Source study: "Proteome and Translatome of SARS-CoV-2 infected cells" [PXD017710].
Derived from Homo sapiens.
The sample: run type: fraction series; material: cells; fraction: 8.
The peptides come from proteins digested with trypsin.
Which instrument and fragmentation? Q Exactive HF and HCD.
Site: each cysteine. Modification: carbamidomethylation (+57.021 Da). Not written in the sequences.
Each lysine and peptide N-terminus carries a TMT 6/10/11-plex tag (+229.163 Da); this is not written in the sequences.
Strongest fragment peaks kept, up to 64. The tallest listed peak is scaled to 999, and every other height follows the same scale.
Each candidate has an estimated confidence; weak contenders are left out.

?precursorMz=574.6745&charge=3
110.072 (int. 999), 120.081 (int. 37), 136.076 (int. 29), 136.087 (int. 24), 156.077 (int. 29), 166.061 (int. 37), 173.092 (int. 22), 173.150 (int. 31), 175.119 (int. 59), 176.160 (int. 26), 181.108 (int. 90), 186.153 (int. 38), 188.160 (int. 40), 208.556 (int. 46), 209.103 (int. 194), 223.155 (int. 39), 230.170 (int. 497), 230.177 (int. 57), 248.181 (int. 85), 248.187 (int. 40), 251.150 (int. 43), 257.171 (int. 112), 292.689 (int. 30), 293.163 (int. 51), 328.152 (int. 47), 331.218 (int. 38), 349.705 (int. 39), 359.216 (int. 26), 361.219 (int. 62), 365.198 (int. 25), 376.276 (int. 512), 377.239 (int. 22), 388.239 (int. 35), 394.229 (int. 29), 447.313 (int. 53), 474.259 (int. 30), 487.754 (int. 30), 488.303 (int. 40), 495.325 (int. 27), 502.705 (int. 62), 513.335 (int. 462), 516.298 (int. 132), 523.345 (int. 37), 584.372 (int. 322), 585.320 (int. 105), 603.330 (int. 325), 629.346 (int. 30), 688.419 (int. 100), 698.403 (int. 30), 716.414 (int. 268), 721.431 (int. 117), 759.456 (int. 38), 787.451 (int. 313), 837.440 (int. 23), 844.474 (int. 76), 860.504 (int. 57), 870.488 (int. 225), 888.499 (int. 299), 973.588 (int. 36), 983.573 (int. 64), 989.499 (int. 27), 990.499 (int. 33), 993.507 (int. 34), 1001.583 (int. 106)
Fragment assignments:
imm(H)	110.07
y1	376.28
whole tag	230.17
y2	513.34
b4	603.33
y3	584.37
b6	787.45
b7	888.50
b5	716.41
b7-18	870.49
HA internal	209.10
b3	516.30
y4	721.43
y2^2	257.17
b8	1001.58
b4-18	585.32
a5	688.42
HA-28 internal	181.11
b8-18	983.57
y4^2	361.22
a7	860.50
LH internal	251.15
a3	488.30
LH-28 internal	223.16
b1	331.22
a6	759.46
a8	973.59
b2	388.24
b5-18	698.40
y3^2	292.69
y2-18	495.33
AT internal	173.09
First choice: TGQSLATLHAHK (high, 99%)
PTMs: only the fixed ones; Theoretical neutral mass: 1720.9990 Da; From protein: pre-mRNA 3' end processing protein WDR33 (WDR33, Q9C0J8); Protein positions: 277-288; Organism: Homo sapiens; Precursor neutral mass: 1721.002 Da; Residues whose order the peaks leave open: none